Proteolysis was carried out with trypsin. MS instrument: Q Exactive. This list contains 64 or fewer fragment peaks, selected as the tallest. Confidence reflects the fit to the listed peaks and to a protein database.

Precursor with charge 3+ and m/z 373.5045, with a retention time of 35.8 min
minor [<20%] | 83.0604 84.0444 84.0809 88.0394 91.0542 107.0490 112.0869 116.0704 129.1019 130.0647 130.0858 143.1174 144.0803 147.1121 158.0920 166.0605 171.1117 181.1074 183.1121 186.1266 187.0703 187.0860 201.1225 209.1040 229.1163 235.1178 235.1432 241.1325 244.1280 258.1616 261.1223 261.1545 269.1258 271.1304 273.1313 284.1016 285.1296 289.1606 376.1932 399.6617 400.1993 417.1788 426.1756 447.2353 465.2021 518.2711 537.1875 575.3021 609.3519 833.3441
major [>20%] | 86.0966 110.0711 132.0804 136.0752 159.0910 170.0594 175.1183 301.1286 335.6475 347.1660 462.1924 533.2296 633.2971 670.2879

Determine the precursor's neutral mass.
The value is 1117.492 Da, the product of (m/z − 1.00728) and 3.

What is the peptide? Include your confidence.
WVYHADGDR
Reliability: very high

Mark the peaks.
88.04 is imm(D); 110.07 is imm(H); 112.09 is imm(R-NH3); 136.08 is imm(Y); 158.09 is y_1-NH3; 159.09 is imm(W); 175.12 is y_1; 181.11 is internal HA-CO; 187.07 is internal AD; 209.10 is internal HA; 258.16 is a_2; 273.13 is internal YH-CO; 301.13 is internal YH; 335.65 is y_6(2+); 347.17 is y_3; 400.20 is internal VYH; 417.18 is y_7(2+); 462.19 is y_4; 533.23 is y_5; 670.29 is y_6; 833.34 is y_7